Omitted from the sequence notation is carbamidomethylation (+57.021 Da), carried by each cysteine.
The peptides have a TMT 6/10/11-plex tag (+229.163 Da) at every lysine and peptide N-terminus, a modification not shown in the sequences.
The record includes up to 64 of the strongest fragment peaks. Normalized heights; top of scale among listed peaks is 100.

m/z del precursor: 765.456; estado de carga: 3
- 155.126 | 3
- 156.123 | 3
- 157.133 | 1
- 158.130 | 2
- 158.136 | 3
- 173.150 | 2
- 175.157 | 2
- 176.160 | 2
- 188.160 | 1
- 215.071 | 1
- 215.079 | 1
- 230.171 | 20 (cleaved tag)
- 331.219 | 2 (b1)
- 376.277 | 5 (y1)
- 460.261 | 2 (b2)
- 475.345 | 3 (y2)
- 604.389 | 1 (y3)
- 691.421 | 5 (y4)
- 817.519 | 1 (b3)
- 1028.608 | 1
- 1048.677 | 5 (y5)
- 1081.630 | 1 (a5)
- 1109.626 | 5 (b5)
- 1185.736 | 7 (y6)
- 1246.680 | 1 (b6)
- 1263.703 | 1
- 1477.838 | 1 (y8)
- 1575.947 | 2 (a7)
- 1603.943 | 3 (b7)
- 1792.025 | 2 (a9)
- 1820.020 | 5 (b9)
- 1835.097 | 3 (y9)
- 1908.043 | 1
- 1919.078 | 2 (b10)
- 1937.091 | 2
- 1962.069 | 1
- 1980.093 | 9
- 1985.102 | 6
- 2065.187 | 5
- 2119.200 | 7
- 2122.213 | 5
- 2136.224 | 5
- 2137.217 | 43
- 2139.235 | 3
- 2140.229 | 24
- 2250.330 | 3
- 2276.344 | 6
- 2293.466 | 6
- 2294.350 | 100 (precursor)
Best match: TEKYEHKSEVK (almost certain)
Mods: only the fixed ones; Chemical formula: C92[13C]16H176N20[15N]4O29; Intensity explained: 54%; Source protein: Nucleolar protein 58 (NOP58, Q9Y2X3); Measured neutral mass: 2293.346 Da; Order not fixed by the main ion series: Y4-E5

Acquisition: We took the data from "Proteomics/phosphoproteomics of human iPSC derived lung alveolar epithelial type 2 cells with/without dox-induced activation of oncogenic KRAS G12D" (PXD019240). Sample: Homo sapiens. The sample: strain: iPSC line with NKX2-1 GFP and SFTPC tdTomato reporters; material: iPSC-derived alveolar epithelial type 2 cells; genotype: doxycycline-inducible KRAS G12D in AAVS1; extract: whole proteome; tmt mix: doxycycline vs vehicle. The enzyme used for digestion was trypsin. Mass spectrometer: Q Exactive HF-X. These are deconvoluted peaks, so an ion of higher charge, the precursor included, can appear at its 1+ m/z.